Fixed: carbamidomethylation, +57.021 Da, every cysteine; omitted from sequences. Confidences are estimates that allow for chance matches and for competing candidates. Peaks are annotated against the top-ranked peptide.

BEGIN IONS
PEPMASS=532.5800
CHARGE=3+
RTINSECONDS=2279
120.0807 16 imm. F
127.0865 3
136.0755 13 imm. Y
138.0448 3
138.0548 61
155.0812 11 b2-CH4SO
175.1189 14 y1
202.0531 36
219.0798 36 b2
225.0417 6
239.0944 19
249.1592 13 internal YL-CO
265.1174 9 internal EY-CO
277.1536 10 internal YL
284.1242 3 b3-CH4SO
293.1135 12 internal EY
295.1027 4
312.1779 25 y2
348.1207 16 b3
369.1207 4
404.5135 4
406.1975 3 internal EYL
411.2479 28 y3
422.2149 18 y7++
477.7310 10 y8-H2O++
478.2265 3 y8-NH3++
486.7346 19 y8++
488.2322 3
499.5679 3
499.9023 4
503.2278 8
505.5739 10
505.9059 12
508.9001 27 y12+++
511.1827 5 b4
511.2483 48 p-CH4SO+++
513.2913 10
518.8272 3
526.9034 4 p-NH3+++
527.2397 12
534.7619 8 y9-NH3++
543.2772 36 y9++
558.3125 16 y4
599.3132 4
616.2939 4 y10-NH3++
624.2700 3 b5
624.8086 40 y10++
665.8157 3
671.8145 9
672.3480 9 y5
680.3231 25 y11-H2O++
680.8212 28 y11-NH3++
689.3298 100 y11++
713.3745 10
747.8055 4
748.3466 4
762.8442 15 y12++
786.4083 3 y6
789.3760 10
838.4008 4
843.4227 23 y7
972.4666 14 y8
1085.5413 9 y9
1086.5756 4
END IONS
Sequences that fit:
1. AM[+15.9949]EYLEGNNFVHR | secure
Modifications: oxidation on M2
Elemental formula: C69H102N20O22S
Monoisotopic mass: 1594.7198 Da
Intensity explained: 72%
Protein: Tyrosine-protein kinase CSK (CSK, P41240)
Organism: Homo sapiens
Precursor neutral mass: 1594.718 Da
Stretches of unproven order: none

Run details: Sample from Homo sapiens. How were the ions fragmented? By HCD.